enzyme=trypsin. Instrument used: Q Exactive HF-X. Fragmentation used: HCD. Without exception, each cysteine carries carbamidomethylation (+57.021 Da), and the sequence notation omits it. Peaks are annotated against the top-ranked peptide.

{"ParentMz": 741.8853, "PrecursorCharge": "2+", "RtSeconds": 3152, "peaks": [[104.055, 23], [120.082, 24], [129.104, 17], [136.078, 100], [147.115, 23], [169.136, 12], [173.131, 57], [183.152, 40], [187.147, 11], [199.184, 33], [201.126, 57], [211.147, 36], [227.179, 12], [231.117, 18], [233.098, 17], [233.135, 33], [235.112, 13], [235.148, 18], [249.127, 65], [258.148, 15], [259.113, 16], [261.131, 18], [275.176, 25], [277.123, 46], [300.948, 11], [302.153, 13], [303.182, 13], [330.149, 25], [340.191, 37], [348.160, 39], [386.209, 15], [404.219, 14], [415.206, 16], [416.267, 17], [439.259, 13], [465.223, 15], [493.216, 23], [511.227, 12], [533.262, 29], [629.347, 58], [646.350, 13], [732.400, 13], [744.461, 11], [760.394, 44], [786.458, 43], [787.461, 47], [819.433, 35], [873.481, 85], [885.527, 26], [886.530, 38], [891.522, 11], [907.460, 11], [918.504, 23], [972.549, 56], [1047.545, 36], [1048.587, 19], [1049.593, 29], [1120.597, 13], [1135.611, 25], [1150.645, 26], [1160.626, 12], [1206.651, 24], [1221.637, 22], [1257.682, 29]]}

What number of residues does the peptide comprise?
12 residues.

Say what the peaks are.
120.082 -> F immonium; 129.104 -> y1-H2O; 136.078 -> Y immonium; 147.115 -> y1; 235.112 -> int. AY; 249.127 -> a2; 258.148 -> y2-NH3; 259.113 -> b2-H2O; 275.176 -> y2; 277.123 -> b2; 330.149 -> b3-H2O; 348.160 -> b3; 386.209 -> y3-H2O; 404.219 -> y3; 493.216 -> b4-H2O; 511.227 -> b4; 533.262 -> y4; 646.350 -> y5; 760.394 -> y6; 873.481 -> y7; 972.549 -> y8; 1135.611 -> y9; 1206.651 -> y10

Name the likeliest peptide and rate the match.
EFAYVLNIEEQK
Assignment confidence: 99%
Further peaks fit a co-eluting peptide: IIPLEVSSALADQK [z=2] - 227.179 -> b2; 732.400 -> y7; 819.433 -> y8; 918.504 -> y9; 1047.545 -> y10; 1160.626 -> y11; 1257.682 -> y12